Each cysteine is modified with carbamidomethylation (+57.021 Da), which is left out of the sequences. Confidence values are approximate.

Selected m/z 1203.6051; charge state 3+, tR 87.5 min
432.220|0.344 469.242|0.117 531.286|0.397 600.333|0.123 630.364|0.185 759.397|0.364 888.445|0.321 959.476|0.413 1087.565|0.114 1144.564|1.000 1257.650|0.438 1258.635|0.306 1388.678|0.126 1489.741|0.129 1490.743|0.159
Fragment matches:
432.220: y3
469.242: b6-18
531.286: y4
600.333: b7
630.364: y5
759.397: y6
888.445: y7
959.476: y8
1144.564: y10
1257.650: y11
1388.678: y12
1489.741: y13
1490.743: y13 isotope
Suggested sequence: ASGASILSTLANLEGEETFEVTMLGQAEEVVQER (0.90)
Modifications: none
Molecular formula: C153H250N40O58S
Monoisotopic mass: 3607.7563 Da
Mass error: +10.3 ppm
Matched intensity: 91%
Bonds covered: 11 of 33
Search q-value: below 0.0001
Residues whose order the peaks leave open: A1-L7, S8-V21, G25-Q26, Q32-R34

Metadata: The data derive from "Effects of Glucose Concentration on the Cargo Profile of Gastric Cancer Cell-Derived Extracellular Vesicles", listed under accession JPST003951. Organism of origin: Mus musculus. Experimental condition: strain: GAN-KP gastric cancer cells; material: extracellular vesicles from conditioned medium. Digestion: trypsin. The measurements were made on Q Exactive.